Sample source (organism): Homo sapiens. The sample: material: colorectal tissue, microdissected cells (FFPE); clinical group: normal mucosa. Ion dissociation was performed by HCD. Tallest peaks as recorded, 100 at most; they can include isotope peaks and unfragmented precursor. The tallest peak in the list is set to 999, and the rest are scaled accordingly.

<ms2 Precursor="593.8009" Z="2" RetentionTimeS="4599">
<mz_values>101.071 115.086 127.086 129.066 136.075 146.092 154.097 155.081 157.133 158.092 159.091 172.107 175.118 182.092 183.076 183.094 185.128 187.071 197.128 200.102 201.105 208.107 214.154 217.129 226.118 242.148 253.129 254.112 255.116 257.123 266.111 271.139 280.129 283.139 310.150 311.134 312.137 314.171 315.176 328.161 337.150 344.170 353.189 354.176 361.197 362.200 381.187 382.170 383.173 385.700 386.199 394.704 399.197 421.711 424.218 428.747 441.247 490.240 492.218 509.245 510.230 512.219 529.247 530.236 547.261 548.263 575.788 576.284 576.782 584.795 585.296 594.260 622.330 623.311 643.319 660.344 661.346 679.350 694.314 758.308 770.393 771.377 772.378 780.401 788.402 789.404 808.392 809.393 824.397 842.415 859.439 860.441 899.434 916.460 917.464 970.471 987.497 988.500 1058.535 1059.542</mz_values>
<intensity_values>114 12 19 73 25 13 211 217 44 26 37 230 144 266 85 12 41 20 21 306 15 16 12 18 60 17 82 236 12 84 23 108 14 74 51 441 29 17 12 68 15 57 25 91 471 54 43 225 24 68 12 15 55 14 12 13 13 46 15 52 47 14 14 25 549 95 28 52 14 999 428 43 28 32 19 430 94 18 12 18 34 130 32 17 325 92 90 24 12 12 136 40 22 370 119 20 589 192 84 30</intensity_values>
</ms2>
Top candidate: QAAGAQLGEWR - 99%
Modified residues: none | Elemental formula: C51H79N17O16 | Calculated mass: 1185.5891 Da | Precursor mass error: -1.5 ppm | Explained intensity: 88% | Cleavages seen: 10 of 10 | From protein: IgGFc-binding protein (FCGBP, Q9Y6R7) | Precursor neutral mass: 1185.587 Da | Stretches of unproven order: none
Matched peaks: 584.795 = prec-H2O²⁺; 987.497 = y9; 547.261 = y4; 361.197 = y2; 311.134 = b4-NH3; 660.344 = y5; 585.296 = prec-H2O²⁺+i; 916.460 = y8; 788.402 = y6; 200.102 = b2; 182.092 = b2-H2O; 254.112 = b3-NH3; 172.107 = a2; 382.170 = b5-NH3; 988.500 = y9+i; 175.118 = y1; 859.439 = y7; 771.377 = y6-NH3; 917.464 = y8+i; 101.071 = a1; 271.139 = b3; 548.263 = y4+i; 661.346 = y5+i; 789.404 = y6+i; 808.392 = b9-H2O; 183.076 = b2-NH3; 1058.535 = y10; 257.123 = internal-GAQ; 253.129 = b3-H2O; 129.066 = internal-AG; 328.161 = b4; 385.700 = y6-H2O²⁺; 344.170 = y2-NH3; 399.197 = b5; 362.200 = y2+i; 509.245 = b6-H2O; 310.150 = b4-H2O; 510.230 = b6-NH3; 490.240 = y3; 381.187 = b5-H2O; 860.441 = y7+i; 159.091 = Imm-W; 770.393 = y6-H2O; 623.311 = b7-NH3; 772.378 = y6-NH3+i; 1059.542 = y10+i; 312.137 = b4-NH3+i; 622.330 = b7-H2O; 158.092 = y1-NH3; 530.236 = y4-NH3; 809.393 = b9-H2O+i; 383.173 = b5-NH3+i; 899.434 = y8-NH3; 970.471 = y9-NH3; 187.071 = internal-GE; 643.319 = y5-NH3; 679.350 = b8-H2O; 242.148 = internal-QL; 201.105 = b2+i; 394.704 = y6²⁺; 529.247 = y4-H2O; 421.711 = y7-NH3²⁺; 386.199 = y6-H2O²⁺+i; 255.116 = b3-NH3+i; 183.094 = b2-H2O+i; 214.154 = internal-QL-CO; 842.415 = y7-NH3